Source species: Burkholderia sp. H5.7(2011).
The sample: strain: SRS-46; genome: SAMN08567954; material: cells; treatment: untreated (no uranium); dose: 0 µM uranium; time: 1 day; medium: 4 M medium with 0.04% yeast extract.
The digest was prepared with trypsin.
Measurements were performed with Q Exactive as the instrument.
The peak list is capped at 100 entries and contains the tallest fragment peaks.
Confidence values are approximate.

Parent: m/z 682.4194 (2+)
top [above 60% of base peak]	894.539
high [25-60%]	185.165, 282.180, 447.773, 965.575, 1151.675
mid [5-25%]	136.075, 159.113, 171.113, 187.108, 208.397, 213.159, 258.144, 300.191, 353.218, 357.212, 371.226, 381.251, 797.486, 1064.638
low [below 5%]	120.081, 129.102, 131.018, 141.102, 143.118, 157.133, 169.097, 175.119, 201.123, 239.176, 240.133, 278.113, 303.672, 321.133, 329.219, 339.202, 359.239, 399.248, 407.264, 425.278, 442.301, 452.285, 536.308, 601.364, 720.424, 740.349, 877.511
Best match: VLSVAPPVLELAR
Estimated confidence: firm, 99%
PTMs: none; Formula: C63H110N16O17; Theoretical neutral mass: 1362.8235 Da; Intensity explained: 87%; Bonds covered: 8 of 12; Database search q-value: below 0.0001; Neutral mass: 1362.824 Da
Peak annotations:
* 894.539 = y8
* 965.575 = y9
* 447.773 = y8++
* 282.180 = b3-H2O
* 185.165 = a2
* 1151.675 = y11
* 213.159 = b2
* 300.191 = b3
* 797.486 = y7
* 258.144 = internal SVA
* 371.226 = internal LSVA
* 381.251 = b4-H2O
* 171.113 = internal VA
* 159.113 = internal SV-CO
* 187.108 = internal SV
* 1064.638 = y10
* 141.102 = internal AP-CO
* 877.511 = y8-NH3
* 175.119 = y1
* 452.285 = b5-H2O
* 399.248 = y7++
* 169.097 = internal AP
* 359.239 = y3
* 240.133 = internal SVA-H2O
* 201.123 = internal LS
* 143.118 = internal VA-CO
* 601.364 = y5
* 407.264 = internal PPVL
* 536.308 = internal PPVLE